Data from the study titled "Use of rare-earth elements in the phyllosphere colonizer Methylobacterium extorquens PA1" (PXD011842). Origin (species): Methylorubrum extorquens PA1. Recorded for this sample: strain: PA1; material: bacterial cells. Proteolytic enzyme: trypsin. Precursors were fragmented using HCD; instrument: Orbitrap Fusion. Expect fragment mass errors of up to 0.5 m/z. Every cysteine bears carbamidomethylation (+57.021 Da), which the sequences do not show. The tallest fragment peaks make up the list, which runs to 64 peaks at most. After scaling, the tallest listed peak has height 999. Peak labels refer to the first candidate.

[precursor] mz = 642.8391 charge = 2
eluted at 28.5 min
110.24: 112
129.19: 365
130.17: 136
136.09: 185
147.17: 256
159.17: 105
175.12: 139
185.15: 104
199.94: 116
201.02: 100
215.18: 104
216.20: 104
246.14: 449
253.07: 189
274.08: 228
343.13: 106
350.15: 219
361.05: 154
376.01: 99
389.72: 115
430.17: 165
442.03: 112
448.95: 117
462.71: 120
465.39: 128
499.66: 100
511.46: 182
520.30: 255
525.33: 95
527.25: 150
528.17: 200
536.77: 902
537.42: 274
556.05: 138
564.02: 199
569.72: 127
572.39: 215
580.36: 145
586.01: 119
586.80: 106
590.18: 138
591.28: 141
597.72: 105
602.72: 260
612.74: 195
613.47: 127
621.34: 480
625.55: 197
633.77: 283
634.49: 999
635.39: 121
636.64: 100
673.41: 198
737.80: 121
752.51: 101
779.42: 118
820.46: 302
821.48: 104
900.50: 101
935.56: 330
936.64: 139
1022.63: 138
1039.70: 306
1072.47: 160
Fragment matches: [(175.12, "y1"), (246.14, "y2"), (343.13, "y3"), (430.17, "y4"), (572.39, "y6"), (673.41, "y7"), (820.46, "y8"), (935.56, "y9"), (1072.47, "y10"), (536.77, "y10(2+)"), (350.15, "b3"), (465.39, "b4"), (1039.70, "b10"), (185.15, "a2"), (633.77, "parent-18(2+)"), (110.24, "Imm-H"), (821.48, "y8 iso1"), (936.64, "y9 iso1")]
Interpretation: IVHDFTAASPAR (prob. 0.99)
Modifications: none
Monoisotopic mass: 1283.6622 Da
Precursor mass error: +1.1 ppm
Share of listed intensity explained: 35%
Bond coverage: 9 of 11
Observed mass: 1283.664 Da
Order not shown by the fragments: I1-V2